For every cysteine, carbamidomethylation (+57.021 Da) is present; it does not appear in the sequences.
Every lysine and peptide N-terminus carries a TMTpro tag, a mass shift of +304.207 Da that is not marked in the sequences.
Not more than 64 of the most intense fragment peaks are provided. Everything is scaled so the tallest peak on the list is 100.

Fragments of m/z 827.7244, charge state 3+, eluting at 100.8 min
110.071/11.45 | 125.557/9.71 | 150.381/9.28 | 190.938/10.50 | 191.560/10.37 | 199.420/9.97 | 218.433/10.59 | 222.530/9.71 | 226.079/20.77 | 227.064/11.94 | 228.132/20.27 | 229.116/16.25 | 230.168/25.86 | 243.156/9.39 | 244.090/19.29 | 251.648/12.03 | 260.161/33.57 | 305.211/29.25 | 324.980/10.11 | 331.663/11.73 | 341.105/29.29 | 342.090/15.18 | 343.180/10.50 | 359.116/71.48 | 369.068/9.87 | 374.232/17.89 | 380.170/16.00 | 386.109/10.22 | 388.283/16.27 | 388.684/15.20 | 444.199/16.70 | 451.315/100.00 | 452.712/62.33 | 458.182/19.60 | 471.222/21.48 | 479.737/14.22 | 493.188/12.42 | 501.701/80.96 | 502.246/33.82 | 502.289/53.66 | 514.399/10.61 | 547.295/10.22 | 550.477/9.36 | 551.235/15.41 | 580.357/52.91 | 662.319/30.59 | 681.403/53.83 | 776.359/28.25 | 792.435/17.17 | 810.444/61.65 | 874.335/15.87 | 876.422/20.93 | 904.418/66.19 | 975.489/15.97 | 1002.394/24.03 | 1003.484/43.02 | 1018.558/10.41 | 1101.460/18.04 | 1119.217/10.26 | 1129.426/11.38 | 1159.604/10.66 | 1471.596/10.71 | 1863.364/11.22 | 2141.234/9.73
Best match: S[Phospho]QCNQVQDDLVETEK
Confidence: 0.99
Chemical formula: C87[13C]14H168N23[15N]4O40PS | Share of listed intensity explained: 46% | Species: Homo sapiens | Neutral mass: 2480.151 Da | Stretches of unproven order: S1-N4, Q7-V11
Identified fragments: [(305.211, "tag ion"), (359.116, "int(QDD)"), (451.315, "y1"), (458.182, "int(VQDD)"), (502.289, "b2-H3PO4"), (580.357, "y2"), (662.319, "b3-H3PO4"), (681.403, "y3"), (776.359, "b4-H3PO4"), (792.435, "y4-H2O"), (810.444, "y4"), (874.335, "b4"), (904.418, "b5-H3PO4"), (1002.394, "b5"), (1003.484, "b6-H3PO4"), (1101.460, "b6")]

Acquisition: Species sampled: Homo sapiens. Peptides were generated by digestion with trypsin. The instrument was Q Exactive, and the fragmentation method was HCD.